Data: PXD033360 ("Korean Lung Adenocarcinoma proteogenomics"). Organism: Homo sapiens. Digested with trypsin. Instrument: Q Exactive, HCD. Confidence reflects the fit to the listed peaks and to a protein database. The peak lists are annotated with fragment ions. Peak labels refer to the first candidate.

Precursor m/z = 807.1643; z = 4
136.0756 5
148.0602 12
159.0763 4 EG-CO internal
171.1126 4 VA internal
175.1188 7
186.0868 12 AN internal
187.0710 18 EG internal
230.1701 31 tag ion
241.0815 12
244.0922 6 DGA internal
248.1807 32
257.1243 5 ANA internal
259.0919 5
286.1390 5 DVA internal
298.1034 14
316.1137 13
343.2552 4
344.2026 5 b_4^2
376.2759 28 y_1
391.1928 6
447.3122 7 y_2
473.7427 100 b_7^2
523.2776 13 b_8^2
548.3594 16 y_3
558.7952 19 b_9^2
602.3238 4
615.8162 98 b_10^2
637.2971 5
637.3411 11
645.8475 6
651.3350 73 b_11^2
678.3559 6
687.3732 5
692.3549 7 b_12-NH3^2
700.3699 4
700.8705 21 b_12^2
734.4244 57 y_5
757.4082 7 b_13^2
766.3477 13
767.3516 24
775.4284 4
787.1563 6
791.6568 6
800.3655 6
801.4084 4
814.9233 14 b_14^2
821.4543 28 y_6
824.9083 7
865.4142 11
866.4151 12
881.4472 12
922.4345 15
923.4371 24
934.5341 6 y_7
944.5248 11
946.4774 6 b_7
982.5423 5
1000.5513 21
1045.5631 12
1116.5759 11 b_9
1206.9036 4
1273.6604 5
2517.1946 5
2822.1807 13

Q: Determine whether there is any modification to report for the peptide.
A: Yes, namely a TMT 6/10/11-plex tag on the N-terminus, carbamidomethylation on C18, oxidation on M20 and a TMT 6/10/11-plex tag on K27.

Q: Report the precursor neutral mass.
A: From (m/z − 1.00728) × 4 we get 3224.628 Da.

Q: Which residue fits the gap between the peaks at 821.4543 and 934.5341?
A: The interval measures 113.0798 and matches leucine or isoleucine (L/I), residue mass 113.0841.

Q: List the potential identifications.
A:
1. [TMT6plex]-TRAEGSDVANAVLDGADC[Carbamidomethyl]IM[Oxidation]LSGETAK[TMT6plex] 0.90

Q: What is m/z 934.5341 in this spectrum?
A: Peak at m/z 934.5341, assigned y_7: the last 7 residues (LSGETAK), charge 1+.

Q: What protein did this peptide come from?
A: Pyruvate kinase PKM (PKM, P14618), residues 341 to 367.

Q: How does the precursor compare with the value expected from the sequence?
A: Using the theoretical m/z of 807.1587, one obtains an error of +6.9 ppm.